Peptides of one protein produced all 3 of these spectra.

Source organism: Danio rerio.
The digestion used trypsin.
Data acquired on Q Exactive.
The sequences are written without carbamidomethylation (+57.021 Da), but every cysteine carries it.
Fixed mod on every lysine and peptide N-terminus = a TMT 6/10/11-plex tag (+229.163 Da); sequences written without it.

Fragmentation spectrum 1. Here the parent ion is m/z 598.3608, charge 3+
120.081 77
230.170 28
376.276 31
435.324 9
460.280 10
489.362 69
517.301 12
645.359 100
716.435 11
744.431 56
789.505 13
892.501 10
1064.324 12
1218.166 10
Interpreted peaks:
120.081,immonium F
230.170,cleaved tag
376.276,y1
460.280,b2
489.362,y2
517.301,b3
645.359,b4
716.435,a5
744.431,b5
789.505,y6
Candidate: MVGQVFLGGSVLK
Confidence in the match: high, 99%

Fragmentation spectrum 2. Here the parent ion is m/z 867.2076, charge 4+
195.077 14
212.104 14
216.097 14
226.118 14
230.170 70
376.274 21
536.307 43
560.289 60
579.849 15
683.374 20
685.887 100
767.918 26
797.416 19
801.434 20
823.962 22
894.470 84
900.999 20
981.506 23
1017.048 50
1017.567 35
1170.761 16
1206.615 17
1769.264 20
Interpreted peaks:
212.104,NP internal
216.097,QS internal
226.118,PQ internal
230.170,cleaved tag
376.274,y1
536.307,y2
560.289,b3
579.849,b6²⁺
683.374,y3
685.887,b8²⁺
797.416,y4
801.434,b5
823.962,b10²⁺
894.470,y5
900.999,b12-H2O²⁺
981.506,y6
1017.048,b14²⁺
1206.615,y8
Candidate: NTDIQKPDYLATVDINPQSPNFCK
Confidence in the match: high, 99%

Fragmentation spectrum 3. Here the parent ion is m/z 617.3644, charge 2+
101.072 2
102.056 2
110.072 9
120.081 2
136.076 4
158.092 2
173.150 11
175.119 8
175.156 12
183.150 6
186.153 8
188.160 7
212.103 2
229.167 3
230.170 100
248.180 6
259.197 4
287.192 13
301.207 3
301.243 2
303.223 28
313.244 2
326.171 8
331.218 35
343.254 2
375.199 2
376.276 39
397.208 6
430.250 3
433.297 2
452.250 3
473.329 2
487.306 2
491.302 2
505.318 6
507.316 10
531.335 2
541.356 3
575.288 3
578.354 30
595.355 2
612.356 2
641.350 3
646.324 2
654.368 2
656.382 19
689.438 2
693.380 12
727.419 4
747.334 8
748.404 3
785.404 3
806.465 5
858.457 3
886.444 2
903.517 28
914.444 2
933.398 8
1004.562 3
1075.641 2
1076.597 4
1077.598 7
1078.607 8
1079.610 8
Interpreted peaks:
230.170,cleaved tag
303.223,a1
326.171,PLD internal
331.218,b1
376.276,y1
397.208,PLDA internal
507.316,y2
541.356,b3
578.354,y3
656.382,b4
693.380,y4
727.419,b5
806.465,y5
858.457,b6
903.517,y6
Candidate: TPLDAMK
Confidence in the match: high, 99%

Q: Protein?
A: Methanethiol oxidase (selenbp1, Q6PHD9).

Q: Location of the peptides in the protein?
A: TPLDAMK (14-20), NTDIQKPDYLATVDINPQSPNFCK (35-58), MVGQVFLGGSVLK (346-358).

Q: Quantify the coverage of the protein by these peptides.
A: Together they cover 44 out of 457 residues (10%).